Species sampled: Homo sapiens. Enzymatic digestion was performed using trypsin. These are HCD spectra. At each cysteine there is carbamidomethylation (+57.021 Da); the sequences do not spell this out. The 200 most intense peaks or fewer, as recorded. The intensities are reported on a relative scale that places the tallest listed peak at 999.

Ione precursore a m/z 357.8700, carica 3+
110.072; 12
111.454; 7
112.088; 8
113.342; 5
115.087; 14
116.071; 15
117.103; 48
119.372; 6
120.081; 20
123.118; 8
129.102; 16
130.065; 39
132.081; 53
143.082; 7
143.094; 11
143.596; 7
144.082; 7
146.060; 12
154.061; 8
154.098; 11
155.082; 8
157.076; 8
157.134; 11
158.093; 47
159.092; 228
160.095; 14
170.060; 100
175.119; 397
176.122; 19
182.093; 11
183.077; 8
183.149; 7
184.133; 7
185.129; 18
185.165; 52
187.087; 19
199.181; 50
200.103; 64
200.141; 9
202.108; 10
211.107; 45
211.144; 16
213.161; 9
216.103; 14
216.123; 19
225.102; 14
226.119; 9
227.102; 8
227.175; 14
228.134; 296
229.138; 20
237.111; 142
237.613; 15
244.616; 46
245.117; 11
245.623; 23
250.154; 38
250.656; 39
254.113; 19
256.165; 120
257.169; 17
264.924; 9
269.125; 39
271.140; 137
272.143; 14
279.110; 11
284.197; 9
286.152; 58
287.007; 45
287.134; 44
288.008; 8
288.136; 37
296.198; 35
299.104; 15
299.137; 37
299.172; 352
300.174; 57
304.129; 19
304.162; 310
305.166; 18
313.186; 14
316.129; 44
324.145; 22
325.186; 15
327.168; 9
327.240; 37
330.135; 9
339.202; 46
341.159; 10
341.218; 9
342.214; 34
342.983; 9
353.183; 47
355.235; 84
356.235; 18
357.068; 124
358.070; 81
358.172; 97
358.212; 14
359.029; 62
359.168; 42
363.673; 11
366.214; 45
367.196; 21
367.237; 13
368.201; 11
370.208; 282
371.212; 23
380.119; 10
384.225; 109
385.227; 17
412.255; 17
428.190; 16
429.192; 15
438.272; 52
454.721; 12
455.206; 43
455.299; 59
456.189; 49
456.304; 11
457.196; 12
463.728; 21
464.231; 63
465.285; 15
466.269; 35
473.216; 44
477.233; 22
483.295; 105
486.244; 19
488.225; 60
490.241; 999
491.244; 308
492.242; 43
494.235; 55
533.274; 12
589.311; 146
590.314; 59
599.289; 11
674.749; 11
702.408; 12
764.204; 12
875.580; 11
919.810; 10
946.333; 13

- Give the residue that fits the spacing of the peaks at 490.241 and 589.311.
  Measured gap 99.070 versus residue mass 99.068: a match to valine (V).

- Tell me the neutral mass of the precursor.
  Multiplying (m/z − 1.00728) by 3 gives a neutral mass of 1070.588 Da.

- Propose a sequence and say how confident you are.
  VQAALVWER
Probability correct: 0.99

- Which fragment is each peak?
  490.24 [y3+] | 175.12 [y1+] | 299.17 [b3+] | 304.16 [y2+] | 491.24 [y3+ 13C] | 228.13 [b2+] | 370.21 [b4+] | 159.09 [immonium W] | 589.31 [y4+] | 237.11 [y3-NH3++] | 271.14 [int. QAA] | 256.17 [int. AAL] | 384.23 [int. QAAL] | 483.30 [b5+] | 355.24 [int. AALV] | 200.10 [int. QA] | 455.30 [a5+] | 590.31 [y4+ 13C] | 286.15 [y2-H2O+] | 300.17 [b3+ 13C] | 185.17 [int. LV-CO] | 353.18 [b4-NH3+] | 158.09 [y1-NH3+] | 211.11 [b2-NH3+] | 473.22 [y3-NH3+] | 287.13 [y2-NH3+] | 316.13 [int. WE] | 288.14 [int. WE-CO] | 466.27 [b5-NH3+] | 342.21 [a4+] | 245.62 [y3++] | 371.21 [b4+ 13C] | 229.14 [b2+ 13C] | 176.12 [y1+ 13C] | 356.24 [int. AALV 13C] | 185.13 [int. AL] | 305.17 [y2+ 13C] | 257.17 [int. AAL 13C] | 385.23 [int. QAAL 13C] | 465.29 [b5-H2O+] | 237.61 [y3-NH3++ 13C] | 160.10 [immonium W 13C] | 272.14 [int. QAA 13C] | 115.09 [int. AA-CO] | 456.30 [a5+ 13C] | 157.13 [int. AL-CO] | 284.20 [int. ALV] | 200.14 [a2+] | 213.16 [int. LV] | 112.09 [immonium R-NH3] | 143.08 [int. AA]